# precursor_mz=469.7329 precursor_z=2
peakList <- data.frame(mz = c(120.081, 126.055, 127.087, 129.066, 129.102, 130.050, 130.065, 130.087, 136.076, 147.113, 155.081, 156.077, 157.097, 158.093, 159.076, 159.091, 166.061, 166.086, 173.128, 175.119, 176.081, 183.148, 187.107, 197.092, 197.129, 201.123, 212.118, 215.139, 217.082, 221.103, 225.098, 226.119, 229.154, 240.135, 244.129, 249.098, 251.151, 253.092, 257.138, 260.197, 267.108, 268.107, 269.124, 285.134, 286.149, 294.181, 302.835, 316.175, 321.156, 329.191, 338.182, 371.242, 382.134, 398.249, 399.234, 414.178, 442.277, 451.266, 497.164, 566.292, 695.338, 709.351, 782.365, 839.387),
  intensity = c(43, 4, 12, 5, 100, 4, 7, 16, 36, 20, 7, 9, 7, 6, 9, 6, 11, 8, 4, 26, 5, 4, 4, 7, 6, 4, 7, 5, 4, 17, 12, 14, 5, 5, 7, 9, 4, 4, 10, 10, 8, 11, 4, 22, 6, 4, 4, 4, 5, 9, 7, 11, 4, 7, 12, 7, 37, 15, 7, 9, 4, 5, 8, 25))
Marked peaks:
129.102	a2
136.076	imm. Y
175.119	y1
839.387	y7
451.266	y3
226.119	b3-H2O
566.292	y4
782.365	y6
157.097	b2
338.182	y2
244.129	b3
158.093	y1-NH3
321.156	y2-NH3
695.338	y5
Best hit: VGSEDLYR, probability 0.99
Modifications: none
Calculated mass: 937.4505 Da
Precursor error: +0.8 ppm
Matched intensity: 37%
Precursor neutral mass: 937.451 Da

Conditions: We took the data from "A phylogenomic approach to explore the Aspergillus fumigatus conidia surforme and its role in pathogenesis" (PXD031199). Sample details: material: conidial surface peptides (trypsin shaving); medium: potato dextrose agar. The proteins were cleaved with trypsin. Recorded on Q Exactive HF.